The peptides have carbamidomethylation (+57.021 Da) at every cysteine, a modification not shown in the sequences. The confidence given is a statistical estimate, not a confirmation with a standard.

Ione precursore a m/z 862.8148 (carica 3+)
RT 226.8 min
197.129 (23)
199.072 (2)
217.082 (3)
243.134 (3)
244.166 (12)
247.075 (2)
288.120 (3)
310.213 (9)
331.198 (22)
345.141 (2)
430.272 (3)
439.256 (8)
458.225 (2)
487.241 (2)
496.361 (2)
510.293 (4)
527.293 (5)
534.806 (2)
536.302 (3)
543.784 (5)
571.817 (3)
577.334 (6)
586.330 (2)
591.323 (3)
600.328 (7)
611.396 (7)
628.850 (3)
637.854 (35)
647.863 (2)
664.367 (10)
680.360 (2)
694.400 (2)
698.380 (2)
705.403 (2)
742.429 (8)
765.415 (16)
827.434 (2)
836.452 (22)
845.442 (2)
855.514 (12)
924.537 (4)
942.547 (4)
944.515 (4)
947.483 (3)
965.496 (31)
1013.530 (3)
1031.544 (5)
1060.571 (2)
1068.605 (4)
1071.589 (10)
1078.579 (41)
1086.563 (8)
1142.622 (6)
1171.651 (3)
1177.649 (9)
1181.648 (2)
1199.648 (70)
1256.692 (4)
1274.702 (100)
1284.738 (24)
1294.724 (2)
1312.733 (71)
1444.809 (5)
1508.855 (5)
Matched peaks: 197.129 = internal PV | 199.072 = internal SE-H2O | 217.082 = internal SE | 243.134 = internal IE | 244.166 = y2+ | 247.075 = internal DM | 288.120 = internal SEA | 310.213 = internal LPV | 331.198 = y3+ | 345.141 = internal SEAG | 439.256 = internal PVIE | 496.361 = b4+ | 510.293 = internal PVIEA | 527.293 = b9-H2O++ | 536.302 = b9++ | 571.817 = b10++ | 577.334 = y5+ | 591.323 = b11-H2O++ | 600.328 = b11++ | 628.850 = y12-H2O++ | 637.854 = y12++ | 647.863 = b12-H2O++ | 664.367 = y6+ | 694.400 = y13++ | 705.403 = b13++ | 742.429 = b6+ | 765.415 = y7+ | 836.452 = y8+ | 855.514 = b7+ | 924.537 = b8-H2O+ | 942.547 = b8+ | 947.483 = y9-H2O+ | 965.496 = y9+ | 1060.571 = y10-H2O+ | 1071.589 = b9+ | 1078.579 = y10+ | 1142.622 = b10+ | 1171.651 = a11+ | 1177.649 = y11+ | 1199.648 = b11+ | 1256.692 = y12-H2O+ | 1274.702 = y12+ | 1284.738 = a12+ | 1294.724 = b12-H2O+ | 1312.733 = b12+ | 1444.809 = y14+ | 1508.855 = b14+
Candidate sequences: {"IRLIDMLSEAGLPVIEATSFVSPK": 0.99}
Modified residues: none | Elemental formula: C117H196N28O35S | Calculated mass: 2585.4139 Da | Precursor error: +3.4 ppm | Explained intensity: 92% | Bond coverage: 17 of 23 | From protein: Hydroxymethylglutaryl-CoA lyase, mitochondrial (Hmgcl, P38060) | Residues: 57-80 | Organism: Mus musculus | Precursor neutral mass: 2585.423 Da

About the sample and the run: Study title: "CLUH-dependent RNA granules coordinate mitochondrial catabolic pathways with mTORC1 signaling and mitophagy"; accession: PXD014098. The analysed material came from Mus musculus. Experimental condition: material: primary hepatocytes; genotype: liver-specific Cluh knockout. The peptides result from digestion with trypsin. Instrument: Q Exactive (fragmentation by HCD).